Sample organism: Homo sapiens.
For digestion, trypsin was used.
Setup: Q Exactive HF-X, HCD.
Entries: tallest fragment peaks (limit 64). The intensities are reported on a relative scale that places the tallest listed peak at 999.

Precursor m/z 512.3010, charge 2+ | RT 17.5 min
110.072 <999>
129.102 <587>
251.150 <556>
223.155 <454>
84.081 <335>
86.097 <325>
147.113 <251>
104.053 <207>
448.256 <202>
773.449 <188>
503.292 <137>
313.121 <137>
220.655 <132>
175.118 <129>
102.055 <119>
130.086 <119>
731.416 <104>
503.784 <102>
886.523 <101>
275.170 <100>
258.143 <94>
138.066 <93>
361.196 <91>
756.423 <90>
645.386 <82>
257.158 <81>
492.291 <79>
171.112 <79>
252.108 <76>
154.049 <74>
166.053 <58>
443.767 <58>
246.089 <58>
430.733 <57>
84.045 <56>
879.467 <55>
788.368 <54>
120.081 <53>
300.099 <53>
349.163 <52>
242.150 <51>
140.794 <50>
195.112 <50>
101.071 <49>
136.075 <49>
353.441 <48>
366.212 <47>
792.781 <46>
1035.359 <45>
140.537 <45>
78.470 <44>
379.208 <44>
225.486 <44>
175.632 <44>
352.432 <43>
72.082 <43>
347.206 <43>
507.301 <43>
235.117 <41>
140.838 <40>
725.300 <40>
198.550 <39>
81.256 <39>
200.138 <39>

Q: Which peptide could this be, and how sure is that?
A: HLQLKEQK
Chance of being right: 99%

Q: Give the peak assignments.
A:
84.045: imm E-H2O
84.081: imm K-NH3
86.097: imm L/I
101.071: imm Q
102.055: imm E
110.072: imm H
129.102: y1-H2O+
130.086: y1-NH3+
147.113: y1+
223.155: a2+
242.150: internal LQ
251.150: b2+
257.158: y2-H2O+
258.143: y2-NH3+
275.170: y2+
361.196: b3-H2O+
366.212: b6-H2O++
379.208: b3+
430.733: b7-NH3++
443.767: y7++
492.291: b4+
503.292: p-H2O++
503.784: p-NH3++
645.386: y5+
731.416: b6-H2O+
756.423: y6-NH3+
773.449: y6+
886.523: y7+